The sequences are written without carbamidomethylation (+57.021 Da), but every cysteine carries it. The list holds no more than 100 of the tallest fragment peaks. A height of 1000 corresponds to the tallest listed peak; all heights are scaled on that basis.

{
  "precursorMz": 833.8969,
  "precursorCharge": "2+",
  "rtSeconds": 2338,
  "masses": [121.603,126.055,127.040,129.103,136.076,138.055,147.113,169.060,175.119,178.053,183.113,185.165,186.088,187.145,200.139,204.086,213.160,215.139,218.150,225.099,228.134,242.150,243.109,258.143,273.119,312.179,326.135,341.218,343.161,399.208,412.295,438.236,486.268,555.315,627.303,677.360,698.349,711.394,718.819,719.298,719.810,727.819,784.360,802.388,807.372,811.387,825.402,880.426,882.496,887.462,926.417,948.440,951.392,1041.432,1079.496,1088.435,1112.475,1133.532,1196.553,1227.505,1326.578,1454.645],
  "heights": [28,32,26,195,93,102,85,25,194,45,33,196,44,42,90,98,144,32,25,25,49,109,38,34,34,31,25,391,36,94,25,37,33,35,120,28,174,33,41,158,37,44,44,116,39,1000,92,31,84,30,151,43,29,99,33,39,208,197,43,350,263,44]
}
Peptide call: VLQVDADDPSPMSHR
Probability correct: 99%
Formula: C69H111N21O25S
Calculated monoisotopic mass: 1665.7781 Da
Precursor mass error: +0.7 ppm
Bond coverage: 12 of 14
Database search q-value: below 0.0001
Source protein: Enhancer of mRNA-decapping protein 4 (A0A7M7QHE3)
Taxon: Nasonia vitripennis
Residues whose order the peaks leave open: P9-S10, P11-M12
Ions assigned:
y1: 175.119
a2: 185.165
int QV-CO: 200.139
b2: 213.160
int SH: 225.099
int QV: 228.134
int LQ: 242.150
y2: 312.179
b3: 341.218
int QVD: 343.161
y3: 399.208
b5: 555.315
y5: 627.303
y13-H2O(2+): 718.819
y13-NH3(2+): 719.298
y13(2+): 727.819
y14(2+): 784.360
y7: 811.387
y8: 926.417
y9: 1041.432
y10: 1112.475
y11: 1227.505
y12: 1326.578
y13: 1454.645

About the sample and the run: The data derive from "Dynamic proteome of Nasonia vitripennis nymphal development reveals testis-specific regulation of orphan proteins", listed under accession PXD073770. Origin (species): Nasonia vitripennis. Proteins were cut into peptides with trypsin. The mass spectrometer used for acquisition was Q Exactive HF.